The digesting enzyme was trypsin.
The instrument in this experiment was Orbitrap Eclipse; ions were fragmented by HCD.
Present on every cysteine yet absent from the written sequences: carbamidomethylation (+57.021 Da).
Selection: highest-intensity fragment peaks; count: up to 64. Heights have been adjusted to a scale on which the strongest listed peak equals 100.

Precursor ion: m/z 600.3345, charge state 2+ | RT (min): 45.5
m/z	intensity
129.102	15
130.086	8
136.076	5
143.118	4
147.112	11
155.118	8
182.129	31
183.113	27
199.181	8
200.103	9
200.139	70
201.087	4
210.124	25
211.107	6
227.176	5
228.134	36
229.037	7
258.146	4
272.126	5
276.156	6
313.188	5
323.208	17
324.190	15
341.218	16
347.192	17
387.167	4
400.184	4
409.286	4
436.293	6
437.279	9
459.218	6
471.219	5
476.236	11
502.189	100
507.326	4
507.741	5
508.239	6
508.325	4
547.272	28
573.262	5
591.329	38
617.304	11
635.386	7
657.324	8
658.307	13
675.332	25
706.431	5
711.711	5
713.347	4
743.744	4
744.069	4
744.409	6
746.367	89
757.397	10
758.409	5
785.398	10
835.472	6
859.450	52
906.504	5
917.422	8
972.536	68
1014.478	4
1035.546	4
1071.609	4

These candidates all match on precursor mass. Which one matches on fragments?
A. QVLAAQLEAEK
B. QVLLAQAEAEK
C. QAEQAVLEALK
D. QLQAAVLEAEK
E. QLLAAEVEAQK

B, peptide QVLLAQAEAEK. Match counts for b and y ions: 9 for A, 12 for B, 3 for C, 5 for D and 2 for E.

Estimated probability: 0.99
Assigned peaks: 746.367 (y7), 200.139 (a2), 972.536 (y9), 859.450 (y8), 591.329 (prec-H2O++), 228.134 (b2), 547.272 (y5), 210.124 (b2-H2O), 675.332 (y6), 323.208 (b3-H2O), 347.192 (y3), 341.218 (b3), 129.102 (y1-H2O), 324.190 (b3-NH3), 658.307 (y6-NH3), 147.112 (y1), 476.236 (y4), 437.279 (b4-NH3), 200.103 (AQ internal), 657.324 (y6-H2O), 199.181 (LL-CO internal), 130.086 (y1-NH3), 635.386 (b6-H2O), 835.472 (b8-H2O), 436.293 (b4-H2O), 211.107 (b2-NH3), 276.156 (y2), 906.504 (b9-H2O), 227.176 (LL internal), 706.431 (b7-H2O), 313.188 (LAQ internal), 272.126 (AEA internal), 400.184 (AQAE internal), 258.146 (y2-H2O), 507.326 (b5-H2O), 201.087 (AE internal), 1071.609 (y10), 1035.546 (b10-H2O)
Probable co-eluting peptide: RSEPFPAPPEDDAATAK (3+), giving 617.304 (b5), 785.398 (b7), 917.422 (y9), 1014.478 (y10)